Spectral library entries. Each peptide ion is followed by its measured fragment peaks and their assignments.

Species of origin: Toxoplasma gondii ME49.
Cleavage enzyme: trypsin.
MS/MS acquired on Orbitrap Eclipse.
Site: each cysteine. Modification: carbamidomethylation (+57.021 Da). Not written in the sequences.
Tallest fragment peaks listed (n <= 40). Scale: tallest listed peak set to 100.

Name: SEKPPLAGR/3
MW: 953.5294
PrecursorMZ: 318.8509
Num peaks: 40
84.044 15 immonium E-H2O
84.080 61 immonium K-NH3
86.096 60 immonium L/I
110.071 29
112.086 11 immonium R-NH3
115.086 13
116.070 21
116.984 10
120.080 41
126.054 13
129.065 9 int(AG)
129.102 87
130.086 11
136.075 29
147.112 15
154.049 9
158.092 37 y1-NH3
172.108 9
175.119 76 y1
189.087 22 a2
195.113 9 int(PP)
197.128 10
205.000 11
215.114 27 y2-NH3
232.140 34 y2
240.134 13
256.147 17
257.160 13 y5^2
286.151 16 y3-NH3
303.178 100 y3
305.687 13 y6^2
327.167 12 b3-H2O
338.183 10
383.194 10
395.204 16
416.261 31 y4
424.219 14 b4-H2O
442.230 37 b4
513.315 46 y5
610.368 23 y6
P(correct): 99%